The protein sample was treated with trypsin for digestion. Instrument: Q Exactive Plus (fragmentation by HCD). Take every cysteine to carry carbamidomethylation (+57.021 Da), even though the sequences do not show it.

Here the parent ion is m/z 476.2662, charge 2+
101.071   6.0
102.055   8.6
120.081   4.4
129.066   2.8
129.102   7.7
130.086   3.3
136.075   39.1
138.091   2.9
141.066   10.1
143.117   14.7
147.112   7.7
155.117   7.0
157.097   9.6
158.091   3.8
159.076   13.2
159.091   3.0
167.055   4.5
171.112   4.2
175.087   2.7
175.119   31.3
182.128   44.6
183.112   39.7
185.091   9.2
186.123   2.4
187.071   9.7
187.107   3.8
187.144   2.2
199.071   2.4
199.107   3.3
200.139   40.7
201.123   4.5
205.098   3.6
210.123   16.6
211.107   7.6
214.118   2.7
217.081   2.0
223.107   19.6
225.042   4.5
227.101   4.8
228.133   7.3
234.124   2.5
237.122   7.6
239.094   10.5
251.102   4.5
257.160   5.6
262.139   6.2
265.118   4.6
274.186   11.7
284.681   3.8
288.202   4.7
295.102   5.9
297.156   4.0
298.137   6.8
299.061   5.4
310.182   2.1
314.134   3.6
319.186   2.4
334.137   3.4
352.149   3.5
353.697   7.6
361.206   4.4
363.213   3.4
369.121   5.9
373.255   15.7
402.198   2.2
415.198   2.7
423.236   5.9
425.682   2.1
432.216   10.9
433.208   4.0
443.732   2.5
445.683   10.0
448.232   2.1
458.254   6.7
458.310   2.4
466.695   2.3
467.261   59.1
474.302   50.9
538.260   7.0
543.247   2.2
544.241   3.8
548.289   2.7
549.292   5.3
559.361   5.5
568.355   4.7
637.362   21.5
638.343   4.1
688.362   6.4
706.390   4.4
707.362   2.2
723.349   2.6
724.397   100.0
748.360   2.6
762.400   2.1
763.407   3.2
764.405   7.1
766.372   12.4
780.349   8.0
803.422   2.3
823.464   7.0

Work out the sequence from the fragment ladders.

The neutral mass is 950.518 Da for the 2+ precursor at m/z 476.2662.

y ions read from the C-terminal end; the starting point is water plus a proton (19.018):
y1 175.119: +156.101 = R
y2 274.186: +99.067 = V
y3 373.255: +99.069 = V
y4 474.302: +101.047 = T
y5 637.362: +163.060 = Y
y6 724.397: +87.035 = S
y7 823.464: +99.067 = V
Remaining mass between the last y ion and MH+: 128.06 = Q

Spectrum assigned to QVSYTVVR (calc. 950.519 Da).

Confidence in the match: very high
Assignments:
  724.40 y6+
  467.26 parent-H2O++
  474.30 y4+
  200.14 a2+
  183.11 internal TV-H2O
  136.08 Imm-Y
  175.12 y1+
  637.36 y5+
  223.11 internal SY-CO
  210.12 b2-H2O+
  373.26 y3+
  274.19 y2+
  237.12 internal YT-CO
  211.11 b2-NH3+
  353.70 y6-H2O++
  228.13 b2+
  823.46 y7+
  298.14 b3-NH3+
  101.07 a1+
  257.16 y2-NH3+
  265.12 internal YT
  251.10 internal SY
  201.12 internal TV
  706.39 y6-H2O+
  297.16 b3-H2O+
  158.09 y1-NH3+
  187.11 internal VS
  352.15 internal SYT
  334.14 internal SYT-H2O
  319.19 y5++
  310.18 y5-H2O++